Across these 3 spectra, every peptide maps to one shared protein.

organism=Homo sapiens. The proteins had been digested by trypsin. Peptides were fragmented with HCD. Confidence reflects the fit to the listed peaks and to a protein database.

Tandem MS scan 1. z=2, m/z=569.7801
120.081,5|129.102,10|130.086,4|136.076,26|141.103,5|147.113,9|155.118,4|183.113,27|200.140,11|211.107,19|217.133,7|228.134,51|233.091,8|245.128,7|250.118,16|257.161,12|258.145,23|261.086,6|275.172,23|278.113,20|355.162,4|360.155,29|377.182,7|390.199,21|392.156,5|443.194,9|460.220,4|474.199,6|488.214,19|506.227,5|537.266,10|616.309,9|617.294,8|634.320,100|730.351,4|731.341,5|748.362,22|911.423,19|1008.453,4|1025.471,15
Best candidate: INYNPFDQK
P(correct): 99%
Interpreted peaks:
120.081: imm F
129.102: y1-H2O
130.086: y1-NH3
136.076: imm Y
147.113: y1
200.140: a2
211.107: b2-NH3
217.133: internal PF-CO
228.134: b2
245.128: internal PF
250.118: internal NY-CO
257.161: y2-H2O
258.145: y2-NH3
275.172: y2
278.113: internal NY
360.155: internal PFD
390.199: y3
392.156: internal NYN
474.199: internal NPFD
488.214: b4-NH3
537.266: y4
616.309: y5-H2O
617.294: y5-NH3
634.320: y5
730.351: y6-H2O
748.362: y6
911.423: y7
1025.471: y8

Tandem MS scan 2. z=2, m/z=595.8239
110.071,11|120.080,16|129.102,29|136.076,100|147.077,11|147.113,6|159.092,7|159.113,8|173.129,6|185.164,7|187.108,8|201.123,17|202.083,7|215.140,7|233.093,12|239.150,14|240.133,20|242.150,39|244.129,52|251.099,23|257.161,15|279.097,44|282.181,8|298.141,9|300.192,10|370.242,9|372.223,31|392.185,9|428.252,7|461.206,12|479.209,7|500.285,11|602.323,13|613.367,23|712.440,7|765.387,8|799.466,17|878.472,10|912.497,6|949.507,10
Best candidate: YDLSVLQKPQ
P(correct): 99%
Interpreted peaks:
136.076: imm Y
147.077: y1
159.113: internal SV-CO
173.129: internal LS-CO
187.108: internal SV
201.123: internal LS
242.150: internal LQ
244.129: y2
251.099: a2
257.161: internal QK
279.097: b2
282.181: internal LSV-H2O
300.192: internal LSV
370.242: internal LQK
372.223: y3
392.185: b3
428.252: internal SVLQ
461.206: b4-H2O
479.209: b4
500.285: y4
613.367: y5
712.440: y6
799.466: y7

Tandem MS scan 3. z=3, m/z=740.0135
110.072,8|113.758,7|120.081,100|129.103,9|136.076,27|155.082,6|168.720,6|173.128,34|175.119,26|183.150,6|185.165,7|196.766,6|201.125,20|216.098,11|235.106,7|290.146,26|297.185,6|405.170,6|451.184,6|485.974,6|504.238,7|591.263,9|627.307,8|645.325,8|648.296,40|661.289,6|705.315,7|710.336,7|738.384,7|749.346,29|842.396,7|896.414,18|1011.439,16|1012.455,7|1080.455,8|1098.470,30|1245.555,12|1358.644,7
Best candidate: SLGSGGSVSQLFSN(+0.98)FTGSVDDR
P(correct): 99%
Interpreted peaks:
120.081: imm F
173.128: a2
175.119: y1
201.125: b2
216.098: internal SQ
235.106: internal FS
290.146: y2
405.170: y3
451.184: internal SN(+0.98)FT
504.238: y4
591.263: y5
627.307: b8-H2O
645.325: b8
648.296: y6
749.346: y7
842.396: b10-H2O
896.414: y8
1011.439: y9
1080.455: y10-H2O
1098.470: y10
1245.555: y11
1358.644: y12

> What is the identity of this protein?
Olfactomedin-4 (OLFM4, Q6UX06).

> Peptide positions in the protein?
SLGSGGSVSQLFSNFTGSVDDR (59-80), INYNPFDQK (481-489), YDLSVLQKPQ (501-510).

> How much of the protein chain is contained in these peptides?
8% coverage, from 41 of 510 residues.